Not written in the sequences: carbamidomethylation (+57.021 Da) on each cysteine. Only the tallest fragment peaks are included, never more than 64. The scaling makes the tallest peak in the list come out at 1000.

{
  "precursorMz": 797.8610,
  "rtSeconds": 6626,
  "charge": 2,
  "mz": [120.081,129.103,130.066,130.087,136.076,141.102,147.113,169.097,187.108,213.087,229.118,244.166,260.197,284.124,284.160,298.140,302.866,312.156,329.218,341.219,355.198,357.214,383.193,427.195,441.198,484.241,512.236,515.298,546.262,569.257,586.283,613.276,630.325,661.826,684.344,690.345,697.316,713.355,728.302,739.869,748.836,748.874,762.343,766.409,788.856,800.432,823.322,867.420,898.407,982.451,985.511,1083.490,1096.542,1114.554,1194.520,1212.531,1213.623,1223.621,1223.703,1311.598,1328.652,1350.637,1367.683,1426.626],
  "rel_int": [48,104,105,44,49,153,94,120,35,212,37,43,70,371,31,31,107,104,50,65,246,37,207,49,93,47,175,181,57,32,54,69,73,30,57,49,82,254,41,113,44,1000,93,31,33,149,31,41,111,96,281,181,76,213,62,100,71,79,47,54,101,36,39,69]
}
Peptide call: APDVEGQGLDWS(+79.97)LK, probability 99%
Molecular formula: C67H104N17O26P | Bond coverage: 12 of 13 | From protein: Neuroblast differentiation-associated protein AHNAK (AHNAK, Q09666) | Protein positions: 1112-1125 | Taxon: Homo sapiens | Residues whose order the peaks leave open: G8-L9
Annotation: {"129.103": "y1-H2O", "130.087": "y1-NH3", "141.102": "a2", "147.113": "y1", "169.097": "b2", "213.087": "int. PD", "229.118": "int. VE", "260.197": "y2", "284.124": "b3", "312.156": "int. PDV", "329.218": "y3-H3PO4", "355.198": "a4", "383.193": "b4", "427.195": "y3", "441.198": "y7-NH3^2", "484.241": "a5", "512.236": "b5", "515.298": "y4-H3PO4", "569.257": "b6", "613.276": "y4", "630.325": "y5-H3PO4", "697.316": "b7", "713.355": "y13-H3PO4^2", "728.302": "y5", "748.874": "precursor-H3PO4^2", "762.343": "y13^2", "788.856": "precursor-H2O^2", "800.432": "y7-H3PO4", "867.420": "b9", "898.407": "y7", "982.451": "b10", "985.511": "y9-H3PO4", "1083.490": "y9", "1114.554": "y10-H3PO4", "1194.520": "y10-H2O", "1212.531": "y10", "1213.623": "y11-H3PO4", "1311.598": "y11", "1328.652": "y12-H3PO4", "1350.637": "b13-H3PO4", "1426.626": "y12"}

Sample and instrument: The sample was prepared from Homo sapiens. Experimental condition: material: brain tissue, entorhinal cortex; clinical group: Alzheimer's disease (Braak stage III-IV); extract: Fe(III)-IMAC phosphopeptide enrichment. Enzyme used for proteolysis: trypsin. Fragmentation was carried out by HCD, with Q Exactive HF as the instrument.